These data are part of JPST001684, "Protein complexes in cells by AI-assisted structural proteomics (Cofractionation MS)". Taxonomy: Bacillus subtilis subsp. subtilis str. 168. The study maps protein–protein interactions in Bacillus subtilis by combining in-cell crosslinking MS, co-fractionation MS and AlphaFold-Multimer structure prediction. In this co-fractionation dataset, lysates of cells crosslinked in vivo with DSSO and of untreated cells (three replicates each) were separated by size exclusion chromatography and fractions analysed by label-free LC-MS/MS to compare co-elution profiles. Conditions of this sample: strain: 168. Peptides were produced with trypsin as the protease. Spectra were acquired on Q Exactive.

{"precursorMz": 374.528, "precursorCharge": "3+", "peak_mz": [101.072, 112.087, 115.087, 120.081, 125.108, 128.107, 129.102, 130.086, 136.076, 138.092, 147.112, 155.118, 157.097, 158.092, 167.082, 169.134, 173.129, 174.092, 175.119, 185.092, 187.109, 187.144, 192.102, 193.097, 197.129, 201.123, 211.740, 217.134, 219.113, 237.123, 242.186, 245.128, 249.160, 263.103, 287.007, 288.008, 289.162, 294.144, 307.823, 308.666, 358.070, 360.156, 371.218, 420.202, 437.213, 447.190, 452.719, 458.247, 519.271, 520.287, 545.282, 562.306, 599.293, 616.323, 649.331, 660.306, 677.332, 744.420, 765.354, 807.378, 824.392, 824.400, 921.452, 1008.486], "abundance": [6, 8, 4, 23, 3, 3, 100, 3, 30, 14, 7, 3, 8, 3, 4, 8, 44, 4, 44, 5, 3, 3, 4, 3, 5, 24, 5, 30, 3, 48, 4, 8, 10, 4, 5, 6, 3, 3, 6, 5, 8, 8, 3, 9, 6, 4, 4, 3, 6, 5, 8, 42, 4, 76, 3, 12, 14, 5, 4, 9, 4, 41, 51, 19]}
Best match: ISPFDSSGRR (high, 99%)
Modified residues: none
Theoretical neutral mass: 1120.5625 Da
Matched intensity: 50%
Bond coverage: 6 of 9
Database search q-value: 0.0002
Source protein: Peptide chain release factor 2 (prfB, P28367)
Taxon: Bacillus subtilis
Measured neutral mass: 1120.562 Da
Identified fragments:
112.087  immonium R-NH3
120.081  immonium F
157.097  internal SP-CO
158.092  y1-NH3
167.082  internal SP-H2O
173.129  a2
175.119  y1
185.092  internal SP
201.123  b2
217.134  internal PF-CO
245.128  internal PF
263.103  internal FD
307.823  y8+++
360.156  internal PFD
371.218  y3-NH3
447.190  internal SPFD
452.719  y8-NH3++
458.247  y4-NH3
545.282  y5-NH3
562.306  y5
660.306  y6-NH3
677.332  y6
807.378  y7-NH3
824.400  y7
921.452  y8
1008.486  y9